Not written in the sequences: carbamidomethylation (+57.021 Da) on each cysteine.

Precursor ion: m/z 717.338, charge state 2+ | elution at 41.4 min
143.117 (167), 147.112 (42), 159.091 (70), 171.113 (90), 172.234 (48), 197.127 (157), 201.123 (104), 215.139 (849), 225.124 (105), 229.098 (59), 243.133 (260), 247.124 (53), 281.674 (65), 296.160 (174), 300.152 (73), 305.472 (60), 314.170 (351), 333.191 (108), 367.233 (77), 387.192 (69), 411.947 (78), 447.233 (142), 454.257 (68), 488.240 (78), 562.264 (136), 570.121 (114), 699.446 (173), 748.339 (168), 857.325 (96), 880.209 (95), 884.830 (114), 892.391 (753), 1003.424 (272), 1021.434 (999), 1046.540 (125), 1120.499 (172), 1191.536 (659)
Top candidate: EIAVEGSWDNWK (prob. 99%)
PTMs: none
Theoretical neutral mass: 1432.6623 Da
Neutral mass: 1432.661 Da
Residues the ladder does not order: E1-I2, G6-S7
Interpreted peaks: internal AV-CO (143.12) | y1 (147.11) | Imm-W (159.09) | internal AV (171.11) | a2 (215.14) | b2-H2O (225.12) | b2 (243.13) | b3-H2O (296.16) | internal AVE (300.15) | b3 (314.17) | y2 (333.19) | y3 (447.23) | y4 (562.26) | y5 (748.34) | y7 (892.39) | y8-H2O (1003.42) | y8 (1021.43) | y9 (1120.50) | y10 (1191.54)

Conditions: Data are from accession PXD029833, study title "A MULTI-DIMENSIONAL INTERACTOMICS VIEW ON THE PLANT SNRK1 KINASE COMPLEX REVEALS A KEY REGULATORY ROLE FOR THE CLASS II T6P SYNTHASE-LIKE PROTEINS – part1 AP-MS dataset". Taxonomy: Arabidopsis thaliana. Digested with trypsin.